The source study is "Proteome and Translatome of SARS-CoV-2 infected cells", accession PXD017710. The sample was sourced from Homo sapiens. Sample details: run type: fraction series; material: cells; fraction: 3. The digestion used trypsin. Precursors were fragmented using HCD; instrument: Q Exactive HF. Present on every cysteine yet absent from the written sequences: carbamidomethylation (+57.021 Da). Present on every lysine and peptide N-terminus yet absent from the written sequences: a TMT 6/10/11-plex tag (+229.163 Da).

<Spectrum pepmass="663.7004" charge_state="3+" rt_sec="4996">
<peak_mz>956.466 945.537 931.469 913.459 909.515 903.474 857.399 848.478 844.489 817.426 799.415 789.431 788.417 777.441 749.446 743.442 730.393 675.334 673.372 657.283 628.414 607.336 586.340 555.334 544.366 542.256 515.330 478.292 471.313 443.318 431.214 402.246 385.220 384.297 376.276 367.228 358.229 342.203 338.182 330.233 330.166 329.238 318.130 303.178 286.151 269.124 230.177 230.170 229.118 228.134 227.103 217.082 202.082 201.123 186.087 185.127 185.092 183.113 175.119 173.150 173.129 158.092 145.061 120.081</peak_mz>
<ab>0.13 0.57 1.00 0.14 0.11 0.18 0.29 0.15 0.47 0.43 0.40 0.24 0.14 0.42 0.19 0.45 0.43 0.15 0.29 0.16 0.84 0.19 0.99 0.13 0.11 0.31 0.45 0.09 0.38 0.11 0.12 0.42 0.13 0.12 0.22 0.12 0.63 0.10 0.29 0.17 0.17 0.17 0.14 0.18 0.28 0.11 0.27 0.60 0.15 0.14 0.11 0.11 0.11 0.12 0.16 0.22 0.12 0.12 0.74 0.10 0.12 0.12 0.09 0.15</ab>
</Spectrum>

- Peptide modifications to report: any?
  No, none.

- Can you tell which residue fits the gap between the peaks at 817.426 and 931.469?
  Here the gap is 114.043, a match for asparagine (N) with its residue mass of 114.043.

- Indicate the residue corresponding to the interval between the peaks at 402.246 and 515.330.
  The difference is 113.084, which corresponds to leucine or isoleucine (L/I), residue mass 113.084.

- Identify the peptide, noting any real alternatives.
  QIDSGSNLTTDLIVQR
Certainty: firm

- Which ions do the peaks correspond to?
  b7 (931.469), b3 (586.340), y5 (628.414), y1 (175.119), b1 (358.229), cleaved tag (230.170), y8 (945.537), y7 (844.489), y4 (515.330), y6 (743.442), b6 (817.426), b5 (730.393), y3 (402.246), b6-H2O (799.415), b2 (471.313), b4 (673.372), y2-NH3 (286.151), a6 (789.431), y2 (303.178), a7 (903.474), internal TDL (330.166), a1 (330.233), internal ID (229.118), b7-H2O (913.459), internal NL (228.134), internal TTD (318.130), y3-NH3 (385.220), y1-NH3 (158.092), internal LTTD (431.214), internal ID-CO (201.123), internal SN (202.082), a2 (443.318), internal TD (217.082), internal DLI (342.203), internal SG (145.061)

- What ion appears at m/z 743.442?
  Assignment for m/z 743.442: y6, i.e. the last 6 residues (DLIVQR), charge 1+.

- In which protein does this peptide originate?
  Ethanolamine-phosphate cytidylyltransferase (PCYT2, Q99447), residues 333 to 348.

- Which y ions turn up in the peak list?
  y1, y2, y3, y4, y5, y6, y7 and y8.